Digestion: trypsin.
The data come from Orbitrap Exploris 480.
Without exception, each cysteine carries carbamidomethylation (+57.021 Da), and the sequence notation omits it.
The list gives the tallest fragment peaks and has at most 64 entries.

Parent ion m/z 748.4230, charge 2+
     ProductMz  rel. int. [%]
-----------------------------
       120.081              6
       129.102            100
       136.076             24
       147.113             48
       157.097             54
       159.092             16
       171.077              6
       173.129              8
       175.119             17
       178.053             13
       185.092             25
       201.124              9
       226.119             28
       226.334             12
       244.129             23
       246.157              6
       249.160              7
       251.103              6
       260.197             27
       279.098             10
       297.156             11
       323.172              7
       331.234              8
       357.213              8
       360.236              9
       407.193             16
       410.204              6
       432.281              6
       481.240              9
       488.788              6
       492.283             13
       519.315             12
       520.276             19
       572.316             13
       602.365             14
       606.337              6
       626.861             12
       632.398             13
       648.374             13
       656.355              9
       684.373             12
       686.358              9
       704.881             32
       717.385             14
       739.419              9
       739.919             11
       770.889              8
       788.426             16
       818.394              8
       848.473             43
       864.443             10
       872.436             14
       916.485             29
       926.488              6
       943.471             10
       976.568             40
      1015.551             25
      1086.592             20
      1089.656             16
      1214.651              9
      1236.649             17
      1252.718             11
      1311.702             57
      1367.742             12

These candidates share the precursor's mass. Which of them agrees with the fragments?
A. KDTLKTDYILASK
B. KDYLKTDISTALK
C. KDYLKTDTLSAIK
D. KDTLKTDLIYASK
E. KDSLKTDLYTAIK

(B)

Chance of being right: 0.99
Ion assignments: 147.11 (y1 +K), 260.20 (y2 +L), 331.23 (y3 +A), 432.28 (y4 +T), 519.32 (y5 +S), 632.40 (y6 +I), 848.47 (y8 +TD), 976.57 (y9 +K), 488.79 (y9++), 1089.66 (y10 +L), 1252.72 (y11 +Y), 626.86 (y11++), 1367.74 (y12 +D), 684.37 (y12++), 244.13 (b2 +KD), 407.19 (b3 +Y), 520.28 (b4 +L), 648.37 (b5 +K), 864.44 (b7 +TD), 1236.65 (b11), 129.10 (y1-H2O), 226.12 (b2-H2O), 492.28 (a4), 739.42 (p-H2O++), 136.08 (immonium Y), 739.92 (p-H2O++ isotope)
Apparently also in the isolation window: SPPQAVQADVSLQR (2+, m/z 748.40): 175.12 (y1), 185.09 (b2), 410.20 (b4), 481.24 (b5), 602.37 (y5), 717.39 (y6), 788.43 (y7), 916.49 (y8), 1015.55 (y9), 1086.59 (y10), 1214.65 (y11), 1311.70 (y12)